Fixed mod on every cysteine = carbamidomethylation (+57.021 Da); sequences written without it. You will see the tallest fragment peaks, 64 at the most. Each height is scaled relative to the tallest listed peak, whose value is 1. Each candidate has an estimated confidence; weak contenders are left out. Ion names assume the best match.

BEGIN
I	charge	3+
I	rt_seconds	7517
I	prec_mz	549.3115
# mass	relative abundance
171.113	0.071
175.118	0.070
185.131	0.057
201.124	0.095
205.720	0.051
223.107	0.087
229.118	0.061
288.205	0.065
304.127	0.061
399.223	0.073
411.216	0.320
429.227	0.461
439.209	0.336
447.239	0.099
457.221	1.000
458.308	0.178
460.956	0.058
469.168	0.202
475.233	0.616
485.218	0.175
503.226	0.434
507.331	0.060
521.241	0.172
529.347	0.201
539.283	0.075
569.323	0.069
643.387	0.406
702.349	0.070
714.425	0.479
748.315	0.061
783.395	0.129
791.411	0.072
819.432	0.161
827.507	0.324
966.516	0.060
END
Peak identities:
y7: 714.425
y6: 643.387
y8: 827.507
y5: 529.347
y4: 458.308
b8: 819.432
a2: 223.107
int. AVLD: 399.223
y1: 175.118
b7-H2O: 702.349
y2: 288.205
b3-H2O: 304.127
Peptide call: YSAVLDAVIANAGLLR
Confidence: 90%
PTMs: none
Molecular formula: C74H124N20O22
Calculated monoisotopic mass: 1644.9199 Da
Share of listed intensity explained: 31%
Bond coverage: 7 of 15
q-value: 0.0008
Protein match: 28S rRNA (cytosine-C(5))-methyltransferase (Nsun5, A0A8C2LKC7)
Species: Cricetulus griseus

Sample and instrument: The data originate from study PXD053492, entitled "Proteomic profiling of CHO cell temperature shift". The sample was prepared from Cricetulus griseus. Digestion enzyme: trypsin. The mass spectrometer used was Orbitrap Eclipse, with HCD as the fragmentation method.